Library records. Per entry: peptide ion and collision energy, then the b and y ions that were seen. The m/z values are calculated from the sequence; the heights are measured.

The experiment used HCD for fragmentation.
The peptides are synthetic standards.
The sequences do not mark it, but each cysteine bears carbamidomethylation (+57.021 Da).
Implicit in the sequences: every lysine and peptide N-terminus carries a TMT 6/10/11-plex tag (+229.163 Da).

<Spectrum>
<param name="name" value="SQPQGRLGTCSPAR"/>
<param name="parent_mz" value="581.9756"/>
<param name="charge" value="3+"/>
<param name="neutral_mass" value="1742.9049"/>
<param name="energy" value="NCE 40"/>
<productMz>172.108 175.119 246.156 295.639 317.202 343.209 430.241 442.251 445.261 498.793 509.267 527.304 537.777 542.314 577.828 590.271 650.333 657.843 670.372 691.319 701.359 714.362 727.394 748.341 749.885 785.404 861.425</productMz>
<intensity>3 83 3 2 27 17 17 18 100 2 2 5 5 5 12 13 30 22 15 13 35 7 8 52 5 22 38</intensity>
<label>"y3^2" "y1" "y2" "y5^2" "b1" "y3" "y4" "b6^2" "b2" "b7^2" "y9^2" "b8^2" "y10^2" "b3" "b9^2" "y5" "y12^2" "b10^2" "b4" "y6" "b11^2" "y13^2" "b5" "y7" "b12^2" "b13^2" "y8"</label>
</Spectrum>

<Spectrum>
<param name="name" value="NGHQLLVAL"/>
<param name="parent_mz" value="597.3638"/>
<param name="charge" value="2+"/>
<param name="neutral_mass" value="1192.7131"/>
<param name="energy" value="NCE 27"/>
<productMz>203.139 302.207 333.680 390.222 446.764 496.298 531.817 538.294 666.352 779.436 892.520 991.589</productMz>
<intensity>3 2 17 57 100 63 32 4 3 4 4 1</intensity>
<label>"y2" "y3" "b4^2" "b5^2" "b6^2" "b7^2" "b8^2" "b3" "b4" "b5" "b6" "b7"</label>
</Spectrum>

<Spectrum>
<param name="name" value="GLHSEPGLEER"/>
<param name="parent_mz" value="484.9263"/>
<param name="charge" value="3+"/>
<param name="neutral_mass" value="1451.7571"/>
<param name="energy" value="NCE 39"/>
<productMz>175.119 269.171 287.192 304.162 312.687 350.685 377.208 400.276 425.735 433.204 454.245 527.252 537.335 546.288 603.310 624.367 700.362 753.409 829.405 916.437</productMz>
<intensity>22 67 19 23 40 20 10 100 2 9 3 2 20 8 37 8 77 6 3 6</intensity>
<label>"y1" "b3^2" "b1" "y2" "b4^2" "y6^2" "b5^2" "b2" "b6^2" "y3" "b7^2" "y9^2" "b3" "y4" "y5" "b4" "y6" "b5" "y7" "y8"</label>
</Spectrum>

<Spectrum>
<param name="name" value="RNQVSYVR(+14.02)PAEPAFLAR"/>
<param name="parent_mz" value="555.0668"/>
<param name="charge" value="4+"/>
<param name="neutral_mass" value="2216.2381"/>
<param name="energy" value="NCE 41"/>
<productMz>175.119 193.639 246.156 250.661 314.690 337.703 359.240 364.224 386.271 407.740 416.245 448.596 472.275 486.269 489.272 500.314 506.309 515.290 538.806 547.641 571.320 571.327 577.346 620.342 620.862 623.865 628.373 658.037 672.391 674.398 681.716 702.393 707.909 745.909 772.431 795.444 803.441 814.473 820.957 856.476 859.473 874.478 916.494 930.010 971.531 977.537 986.552 1076.605</productMz>
<intensity>100 28 18 30 30 12 23 13 5 49 12 2 7 3 100 30 37 32 41 20 27 8 31 11 14 6 2 3 3 75 4 20 3 71 13 13 7 9 2 18 6 5 6 9 23 7 24 3</intensity>
<label>"y1" "b1^2" "y2" "b2^2" "b3^2" "y6^2" "y3" "b4^2" "b1" "b5^2" "b8^3" "b9^3" "b10^3" "y9^2" "b6^2" "b2" "y4" "b11^3" "b7^2" "b12^3" "b13^3" "y10^2" "y5" "b14^3" "y11^2" "b8^2" "b3" "b15^3" "b9^2" "y6" "b16^3" "y12^2" "b10^2" "y13^2" "b11^2" "y14^2" "y7" "b5" "b12^2" "b13^2" "y15^2" "y8" "y16^2" "b14^2" "y9" "b6" "b15^2" "b7"</label>
</Spectrum>

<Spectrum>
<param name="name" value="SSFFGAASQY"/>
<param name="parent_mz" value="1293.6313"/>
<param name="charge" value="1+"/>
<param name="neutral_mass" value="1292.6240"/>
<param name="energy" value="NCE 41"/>
<productMz>182.081 317.202 404.234 551.303 698.371 755.393 826.430 897.467 984.499</productMz>
<intensity>2 54 100 76 47 79 25 6 2</intensity>
<label>"y1" "b1" "b2" "b3" "b4" "b5" "b6" "b7" "b8"</label>
</Spectrum>

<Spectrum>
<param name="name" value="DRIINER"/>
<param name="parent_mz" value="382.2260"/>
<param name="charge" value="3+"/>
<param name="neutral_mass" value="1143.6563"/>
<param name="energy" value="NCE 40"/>
<productMz>175.119 251.153 304.162 307.695 345.197 364.237 400.741 418.204 421.258 501.298 531.289 644.373</productMz>
<intensity>100 40 13 4 28 5 15 39 5 5 33 16</intensity>
<label>"y1" "b2^2" "y2" "b3^2" "b1" "b4^2" "y6^2" "y3" "b5^2" "b2" "y4" "y5"</label>
</Spectrum>

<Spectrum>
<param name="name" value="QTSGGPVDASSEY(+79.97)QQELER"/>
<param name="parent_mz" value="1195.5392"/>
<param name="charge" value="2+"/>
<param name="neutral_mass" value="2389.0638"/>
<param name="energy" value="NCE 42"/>
<productMz>175.119 304.162 358.229 417.246 459.276 546.308 603.330 660.351 674.347 757.404 802.405 856.473 971.500 1042.537 1045.435 1129.569 1174.478 1261.510 1345.643 1348.542 1419.579 1534.606</productMz>
<intensity>69 13 100 33 37 38 29 47 9 7 7 19 47 12 10 8 2 5 4 5 20 4</intensity>
<label>"y1" "y2" "b1" "y3" "b2" "b3" "b4" "b5" "y5" "b6" "y6" "b7" "b8" "b9" "y7" "b10" "y8" "y9" "b12" "y10" "y11" "y12"</label>
</Spectrum>

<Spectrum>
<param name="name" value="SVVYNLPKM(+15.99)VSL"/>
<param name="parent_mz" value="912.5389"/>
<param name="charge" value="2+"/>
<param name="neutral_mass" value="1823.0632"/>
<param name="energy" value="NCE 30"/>
<productMz>317.202 416.271 515.339 678.402 680.424 753.941 754.441 792.445 803.476 846.992 905.529 919.548 1032.632 1146.675 1309.739 1408.807</productMz>
<intensity>33 69 77 31 31 30 39 50 22 20 100 55 9 12 12 9</intensity>
<label>"b1" "b2" "b3" "b4" "b8^2" "b9^2" "y11^2" "b5" "b10^2" "b11^2" "b6" "y6" "y7" "y8" "y9" "y10"</label>
</Spectrum>